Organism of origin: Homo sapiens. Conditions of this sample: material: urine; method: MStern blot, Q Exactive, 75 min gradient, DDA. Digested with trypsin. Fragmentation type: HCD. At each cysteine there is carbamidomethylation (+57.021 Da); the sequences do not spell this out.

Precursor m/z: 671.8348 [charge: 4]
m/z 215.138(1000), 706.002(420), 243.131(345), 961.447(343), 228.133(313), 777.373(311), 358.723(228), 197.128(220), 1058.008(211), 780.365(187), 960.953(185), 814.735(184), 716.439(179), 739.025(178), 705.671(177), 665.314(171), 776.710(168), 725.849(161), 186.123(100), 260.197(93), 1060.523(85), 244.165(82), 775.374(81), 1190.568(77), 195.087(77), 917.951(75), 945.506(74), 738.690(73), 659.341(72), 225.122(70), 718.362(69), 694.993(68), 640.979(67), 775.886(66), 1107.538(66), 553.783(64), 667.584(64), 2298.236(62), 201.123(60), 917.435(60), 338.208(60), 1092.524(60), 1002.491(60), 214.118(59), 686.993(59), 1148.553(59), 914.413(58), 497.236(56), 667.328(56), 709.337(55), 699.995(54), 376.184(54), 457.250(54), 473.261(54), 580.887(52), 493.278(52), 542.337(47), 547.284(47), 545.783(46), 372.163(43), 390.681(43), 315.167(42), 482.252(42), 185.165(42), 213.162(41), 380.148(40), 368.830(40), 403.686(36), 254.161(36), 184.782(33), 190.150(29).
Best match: EIINVGHSFHVNFEDNDNRSVLK as its M+1 isotope (0.70) / EIIN[+0.9840]VGHSFHVNFEDNDNRSVLK (0.20)
Deamidation and a 13C precursor both add about 1 Da.
Protein: Carbonic anhydrase 1 (CA1, P00915)
Protein positions: 59-81
Observed mass: 2683.310 Da (M+1 peak)
Peak assignments for the first candidate: 186.123 (internal NV-CO), 195.087 (internal GH), 214.118 (internal NV), 215.138 (a_2), 225.122 (b_2-H2O), 228.133 (internal IN), 243.131 (b_2), 260.197 (y_2), 338.208 (b_3-H2O), 358.723 (y_6²⁺), 372.163 (internal HSF), 457.250 (internal NRSV), 473.261 (y_8²⁺), 640.979 (y_16³⁺), 667.328 (precursor-NH3⁴⁺), 667.584 (precursor-NH3⁴⁺ M+1), 705.671 (y_18³⁺), 706.002 (y_18³⁺ M+1), 716.439 (y_6), 725.849 (y_12²⁺), 738.690 (y_19³⁺), 739.025 (y_19³⁺ M+1), 775.374 (y_13²⁺), 776.710 (y_20³⁺), 917.435 (y_15²⁺), 945.506 (y_8), 960.953 (y_16²⁺), 961.447 (y_16²⁺ M+1), 1058.008 (y_18²⁺), 1060.523 (y_9), 1107.538 (y_19²⁺)